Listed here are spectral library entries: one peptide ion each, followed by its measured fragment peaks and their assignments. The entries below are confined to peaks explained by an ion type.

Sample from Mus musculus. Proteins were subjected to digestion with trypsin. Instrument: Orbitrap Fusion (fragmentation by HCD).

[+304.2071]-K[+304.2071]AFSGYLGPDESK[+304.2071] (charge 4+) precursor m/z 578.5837
136.076	21	Y immonium
155.082	9	internal-GP
185.092	6	internal-PD-CO
213.087	24	internal-PD
245.077	3	internal-DE
270.109	18	internal-GPD
305.215	7	tag ion
342.130	10	internal-PDE
369.262	6	b1^2
399.151	4	internal-GPDE
404.782	8	b2^2
431.237	5	y5-H2O^2
440.242	15	y5^2
451.321	45	y1
468.753	3	y6^2
478.316	9	b3^2
521.832	10	b4^2
538.353	47	y2
541.338	5	b5-H2O^2
550.343	65	b5^2
631.875	100	b6^2
649.386	9	y3-H2O
667.396	22	y3
688.417	32	b7^2
716.928	35	b8^2
764.413	5	y4-H2O
782.423	26	y4
822.969	4	b10^2
879.478	8	y5
936.500	7	y6
Probability correct: 99%

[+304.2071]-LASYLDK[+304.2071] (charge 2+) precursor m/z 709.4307
136.076	15	Y immonium
305.216	48	tag ion
390.305	32	a1
418.300	63	b1
451.322	100	y1
489.338	33	b2
548.377	7	a3
566.349	33	y2
576.370	28	b3
679.434	26	y3
711.438	11	a4
721.425	7	b4-H2O
739.433	26	b4
842.499	18	y4
852.518	25	b5
929.530	34	y5
967.545	60	b6
982.551	9	y6-H2O
1000.566	41	y6
Probability correct: 99%

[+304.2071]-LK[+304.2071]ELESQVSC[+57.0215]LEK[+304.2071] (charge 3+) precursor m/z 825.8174
101.072	17	Q immonium
305.216	33	tag ion
418.301	28	b1
451.322	100	y1
490.328	33	b3^2
580.365	56	y2
611.391	46	b5^2
654.908	45	b6^2
676.421	39	y3-NH3
693.450	38	y3
709.931	24	b7-H2O^2
718.938	82	b7^2
768.470	47	b8^2
811.984	26	b9^2
853.484	50	y4
940.512	70	y5
1039.577	22	y6
1254.674	21	y8
Probability correct: 99%